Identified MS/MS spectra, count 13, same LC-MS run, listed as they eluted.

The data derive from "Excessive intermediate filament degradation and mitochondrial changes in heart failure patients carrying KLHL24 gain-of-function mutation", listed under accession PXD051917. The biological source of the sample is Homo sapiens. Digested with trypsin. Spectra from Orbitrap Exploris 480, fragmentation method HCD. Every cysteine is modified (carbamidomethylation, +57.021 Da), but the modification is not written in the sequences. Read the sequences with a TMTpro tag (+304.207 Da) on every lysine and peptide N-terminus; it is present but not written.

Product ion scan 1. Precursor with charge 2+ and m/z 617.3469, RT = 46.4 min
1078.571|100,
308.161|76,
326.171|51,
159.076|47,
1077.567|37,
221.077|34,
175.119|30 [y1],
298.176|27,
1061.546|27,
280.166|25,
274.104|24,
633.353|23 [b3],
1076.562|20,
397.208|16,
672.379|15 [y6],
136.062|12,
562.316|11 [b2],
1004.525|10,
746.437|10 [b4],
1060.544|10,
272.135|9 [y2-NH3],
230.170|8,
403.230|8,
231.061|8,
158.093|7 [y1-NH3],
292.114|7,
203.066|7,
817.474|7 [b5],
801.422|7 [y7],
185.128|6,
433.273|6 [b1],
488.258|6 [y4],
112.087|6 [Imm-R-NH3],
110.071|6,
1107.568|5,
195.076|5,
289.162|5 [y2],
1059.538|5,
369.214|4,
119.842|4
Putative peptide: QEAIAQNR
Probability correct: 0.99
Molecular formula: C45[13C]7H89N15[15N]2O17

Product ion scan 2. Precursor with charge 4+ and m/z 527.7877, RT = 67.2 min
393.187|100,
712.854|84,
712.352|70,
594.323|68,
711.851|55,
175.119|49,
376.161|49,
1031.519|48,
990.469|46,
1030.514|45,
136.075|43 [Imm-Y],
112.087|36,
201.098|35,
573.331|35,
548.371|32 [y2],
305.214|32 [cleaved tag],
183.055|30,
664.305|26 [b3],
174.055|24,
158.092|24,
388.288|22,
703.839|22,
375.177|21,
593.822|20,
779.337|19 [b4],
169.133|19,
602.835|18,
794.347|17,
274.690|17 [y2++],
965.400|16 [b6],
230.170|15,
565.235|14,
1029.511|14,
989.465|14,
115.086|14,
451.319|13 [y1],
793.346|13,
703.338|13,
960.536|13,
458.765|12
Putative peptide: DEDDADYKPK
Probability correct: 0.90
Molecular formula: C74[13C]21H149N15[15N]6O31

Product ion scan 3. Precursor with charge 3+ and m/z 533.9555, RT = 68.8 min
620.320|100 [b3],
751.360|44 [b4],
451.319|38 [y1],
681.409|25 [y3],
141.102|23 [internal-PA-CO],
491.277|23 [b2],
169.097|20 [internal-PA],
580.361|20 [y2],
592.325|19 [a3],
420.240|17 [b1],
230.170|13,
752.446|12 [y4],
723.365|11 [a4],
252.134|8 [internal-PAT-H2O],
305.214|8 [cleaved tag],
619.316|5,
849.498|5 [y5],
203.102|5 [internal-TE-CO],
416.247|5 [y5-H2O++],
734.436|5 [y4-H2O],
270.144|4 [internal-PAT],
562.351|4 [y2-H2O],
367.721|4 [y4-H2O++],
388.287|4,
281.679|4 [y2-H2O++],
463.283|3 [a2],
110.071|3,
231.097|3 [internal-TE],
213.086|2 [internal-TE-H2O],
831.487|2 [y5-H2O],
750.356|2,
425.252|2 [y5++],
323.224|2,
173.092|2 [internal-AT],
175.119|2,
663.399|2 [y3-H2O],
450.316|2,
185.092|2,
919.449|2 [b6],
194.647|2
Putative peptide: DAEMPATEK
Probability correct: 0.99
Molecular formula: C56[13C]14H116N12[15N]4O23S

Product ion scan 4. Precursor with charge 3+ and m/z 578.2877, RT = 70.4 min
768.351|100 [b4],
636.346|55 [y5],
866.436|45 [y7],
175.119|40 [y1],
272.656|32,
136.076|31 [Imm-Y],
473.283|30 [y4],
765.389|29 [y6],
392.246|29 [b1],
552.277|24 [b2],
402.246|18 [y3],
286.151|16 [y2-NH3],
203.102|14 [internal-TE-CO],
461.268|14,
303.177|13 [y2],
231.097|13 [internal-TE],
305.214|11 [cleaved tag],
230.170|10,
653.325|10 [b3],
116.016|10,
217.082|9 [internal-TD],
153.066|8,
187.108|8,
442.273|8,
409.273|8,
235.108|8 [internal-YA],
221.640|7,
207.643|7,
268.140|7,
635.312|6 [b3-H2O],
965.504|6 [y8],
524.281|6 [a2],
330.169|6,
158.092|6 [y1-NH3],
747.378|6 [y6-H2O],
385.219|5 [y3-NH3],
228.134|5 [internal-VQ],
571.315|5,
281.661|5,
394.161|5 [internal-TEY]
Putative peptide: SCTDVTEYAVQR
Probability correct: 0.99
Molecular formula: C66[13C]7H118N18[15N]2O26S

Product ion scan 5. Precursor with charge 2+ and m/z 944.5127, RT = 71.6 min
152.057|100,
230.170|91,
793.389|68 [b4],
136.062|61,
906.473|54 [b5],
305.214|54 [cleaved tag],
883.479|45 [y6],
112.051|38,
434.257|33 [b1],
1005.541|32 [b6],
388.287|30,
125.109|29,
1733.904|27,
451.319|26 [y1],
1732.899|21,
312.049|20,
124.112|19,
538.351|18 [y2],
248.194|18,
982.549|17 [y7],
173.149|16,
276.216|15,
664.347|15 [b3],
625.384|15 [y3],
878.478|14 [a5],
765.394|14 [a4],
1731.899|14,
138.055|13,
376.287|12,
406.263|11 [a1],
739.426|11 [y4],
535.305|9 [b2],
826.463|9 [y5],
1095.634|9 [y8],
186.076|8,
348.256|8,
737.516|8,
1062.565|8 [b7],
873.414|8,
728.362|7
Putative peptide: ETEELVGSNSSK
Probability correct: 0.99
Molecular formula: C67[13C]14H136N16[15N]4O30

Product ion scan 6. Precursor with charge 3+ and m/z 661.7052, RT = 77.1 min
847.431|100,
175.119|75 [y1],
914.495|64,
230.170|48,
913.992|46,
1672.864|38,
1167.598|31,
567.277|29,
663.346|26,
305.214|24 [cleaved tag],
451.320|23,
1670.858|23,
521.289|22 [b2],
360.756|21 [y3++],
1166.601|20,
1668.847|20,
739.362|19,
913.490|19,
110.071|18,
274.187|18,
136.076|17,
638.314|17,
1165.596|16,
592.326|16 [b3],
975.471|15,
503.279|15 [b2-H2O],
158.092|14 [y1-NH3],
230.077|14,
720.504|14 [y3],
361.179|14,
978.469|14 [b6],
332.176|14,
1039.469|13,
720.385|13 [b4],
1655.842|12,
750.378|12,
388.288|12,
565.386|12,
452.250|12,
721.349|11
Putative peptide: SEAQEEIGDLKR
Probability correct: 0.99
Molecular formula: C72[13C]14H145N19[15N]4O29

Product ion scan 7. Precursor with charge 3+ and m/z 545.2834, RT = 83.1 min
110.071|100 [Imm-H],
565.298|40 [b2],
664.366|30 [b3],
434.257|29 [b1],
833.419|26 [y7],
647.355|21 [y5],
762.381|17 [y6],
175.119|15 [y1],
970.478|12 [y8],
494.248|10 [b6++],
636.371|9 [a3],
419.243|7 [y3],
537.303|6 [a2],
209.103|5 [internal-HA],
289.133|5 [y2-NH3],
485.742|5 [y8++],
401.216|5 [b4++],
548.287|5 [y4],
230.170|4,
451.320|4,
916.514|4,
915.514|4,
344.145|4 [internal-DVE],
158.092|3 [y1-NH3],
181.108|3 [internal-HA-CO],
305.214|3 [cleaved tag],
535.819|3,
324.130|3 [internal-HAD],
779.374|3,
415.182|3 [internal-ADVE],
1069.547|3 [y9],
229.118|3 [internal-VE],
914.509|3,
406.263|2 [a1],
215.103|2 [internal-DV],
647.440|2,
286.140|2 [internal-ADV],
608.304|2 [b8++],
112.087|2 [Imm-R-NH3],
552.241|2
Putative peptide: EMVHADVELMR
Probability correct: 0.99
Molecular formula: C63[13C]7H117N17[15N]2O21S2

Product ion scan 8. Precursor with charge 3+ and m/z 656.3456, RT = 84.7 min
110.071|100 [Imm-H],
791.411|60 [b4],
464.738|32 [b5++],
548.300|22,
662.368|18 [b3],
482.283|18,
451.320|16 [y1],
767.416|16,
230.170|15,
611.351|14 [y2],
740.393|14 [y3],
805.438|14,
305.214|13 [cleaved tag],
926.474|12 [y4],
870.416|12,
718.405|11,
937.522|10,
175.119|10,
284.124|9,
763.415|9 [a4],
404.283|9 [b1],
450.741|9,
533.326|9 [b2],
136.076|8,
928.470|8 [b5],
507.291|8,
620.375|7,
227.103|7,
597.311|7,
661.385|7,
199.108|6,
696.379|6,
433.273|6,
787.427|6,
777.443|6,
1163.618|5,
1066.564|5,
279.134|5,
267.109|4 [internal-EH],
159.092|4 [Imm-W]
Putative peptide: VEEEHLWECK
Probability correct: 0.99
Molecular formula: C75[13C]14H137N17[15N]4O26S
Another precursor seems to contribute: QDLGSPEGIAVDHLGR (3+, m/z 656.69): y1 175.12, y4 482.28, b2 548.30, y5 597.31, b3 661.39, y6 696.38, b4 718.41, y7 767.42, b5 805.44, y9 937.52, y10 1066.56, y11 1163.62

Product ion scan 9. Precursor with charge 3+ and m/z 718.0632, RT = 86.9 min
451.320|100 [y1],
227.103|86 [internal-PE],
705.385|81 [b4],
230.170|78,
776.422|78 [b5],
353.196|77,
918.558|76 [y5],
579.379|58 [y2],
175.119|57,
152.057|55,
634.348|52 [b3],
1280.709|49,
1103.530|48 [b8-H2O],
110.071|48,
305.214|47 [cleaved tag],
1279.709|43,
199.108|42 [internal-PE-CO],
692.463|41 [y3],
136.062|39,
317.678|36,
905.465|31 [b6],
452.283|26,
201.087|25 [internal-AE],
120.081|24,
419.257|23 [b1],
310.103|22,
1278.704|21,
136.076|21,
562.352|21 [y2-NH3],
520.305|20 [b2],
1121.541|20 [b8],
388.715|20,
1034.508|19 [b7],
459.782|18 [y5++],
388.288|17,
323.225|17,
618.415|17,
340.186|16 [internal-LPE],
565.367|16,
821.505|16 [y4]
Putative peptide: NTNAAEESLPEIQK
Probability correct: 0.99
Molecular formula: C80[13C]14H156N20[15N]4O32

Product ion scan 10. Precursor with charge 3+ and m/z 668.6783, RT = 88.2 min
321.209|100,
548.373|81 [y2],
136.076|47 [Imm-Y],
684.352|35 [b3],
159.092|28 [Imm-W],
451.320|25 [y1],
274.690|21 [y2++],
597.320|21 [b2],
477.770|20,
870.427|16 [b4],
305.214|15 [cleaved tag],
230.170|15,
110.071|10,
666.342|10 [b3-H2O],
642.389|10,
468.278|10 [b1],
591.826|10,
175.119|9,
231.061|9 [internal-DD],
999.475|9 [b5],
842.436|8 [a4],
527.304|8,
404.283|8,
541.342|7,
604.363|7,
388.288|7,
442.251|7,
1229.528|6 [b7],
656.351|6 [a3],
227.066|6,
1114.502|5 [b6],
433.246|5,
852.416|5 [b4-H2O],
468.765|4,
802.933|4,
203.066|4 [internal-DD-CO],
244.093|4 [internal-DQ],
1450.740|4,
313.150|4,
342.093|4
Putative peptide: YESWEDDQVPK
Probability correct: 0.99
Molecular formula: C78[13C]14H136N16[15N]4O29

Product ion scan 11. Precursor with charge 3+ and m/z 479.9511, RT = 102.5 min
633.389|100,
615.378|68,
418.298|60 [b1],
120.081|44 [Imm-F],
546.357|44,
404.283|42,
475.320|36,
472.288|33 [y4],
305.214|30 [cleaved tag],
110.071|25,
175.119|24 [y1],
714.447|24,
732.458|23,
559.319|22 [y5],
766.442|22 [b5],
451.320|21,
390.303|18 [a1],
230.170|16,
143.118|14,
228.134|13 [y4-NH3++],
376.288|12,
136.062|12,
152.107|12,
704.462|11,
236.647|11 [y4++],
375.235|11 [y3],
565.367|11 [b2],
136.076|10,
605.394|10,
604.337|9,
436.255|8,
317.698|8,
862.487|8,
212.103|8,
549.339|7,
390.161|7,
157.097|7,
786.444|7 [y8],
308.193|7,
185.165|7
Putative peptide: IFSGGLSPSLR
Probability correct: 0.99
Molecular formula: C59[13C]7H109N15[15N]2O18

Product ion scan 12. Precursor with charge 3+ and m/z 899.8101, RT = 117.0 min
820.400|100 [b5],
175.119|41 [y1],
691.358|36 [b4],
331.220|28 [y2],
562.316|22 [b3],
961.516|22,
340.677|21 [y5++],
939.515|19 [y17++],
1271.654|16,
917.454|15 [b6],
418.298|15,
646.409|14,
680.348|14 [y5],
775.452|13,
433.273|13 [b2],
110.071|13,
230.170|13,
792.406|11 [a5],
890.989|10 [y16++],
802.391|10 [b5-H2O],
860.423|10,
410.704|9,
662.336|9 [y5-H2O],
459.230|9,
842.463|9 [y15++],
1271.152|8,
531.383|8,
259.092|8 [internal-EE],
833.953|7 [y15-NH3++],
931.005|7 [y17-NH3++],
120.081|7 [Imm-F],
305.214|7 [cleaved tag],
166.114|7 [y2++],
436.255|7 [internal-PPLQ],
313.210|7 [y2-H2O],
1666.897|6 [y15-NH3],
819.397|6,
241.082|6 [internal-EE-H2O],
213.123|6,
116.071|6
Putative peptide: GAEEEPPPPLQAVLVADSFDRR
Probability correct: 0.90
Molecular formula: C113[13C]7H190N30[15N]2O38

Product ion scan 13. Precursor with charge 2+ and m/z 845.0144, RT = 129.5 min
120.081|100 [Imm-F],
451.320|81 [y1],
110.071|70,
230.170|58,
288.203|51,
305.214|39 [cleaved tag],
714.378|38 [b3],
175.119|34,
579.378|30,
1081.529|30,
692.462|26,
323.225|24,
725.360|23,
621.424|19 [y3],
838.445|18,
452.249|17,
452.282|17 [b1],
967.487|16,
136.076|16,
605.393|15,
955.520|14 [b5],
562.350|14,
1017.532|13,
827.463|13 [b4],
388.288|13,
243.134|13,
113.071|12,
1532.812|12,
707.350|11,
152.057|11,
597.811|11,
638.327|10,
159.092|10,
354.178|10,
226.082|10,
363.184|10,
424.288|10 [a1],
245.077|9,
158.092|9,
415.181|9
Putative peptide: FFDIQLGIK
Probability correct: 0.99
Molecular formula: C69[13C]14H131N13[15N]4O19
Another precursor seems to contribute: M[Oxidation]WSIENIAFGSGGGLLQK (3+, m/z 844.80): y2 579.38, b2 638.33, y3 692.46, b3 725.36, b4 838.45, b5 967.49, b6 1081.53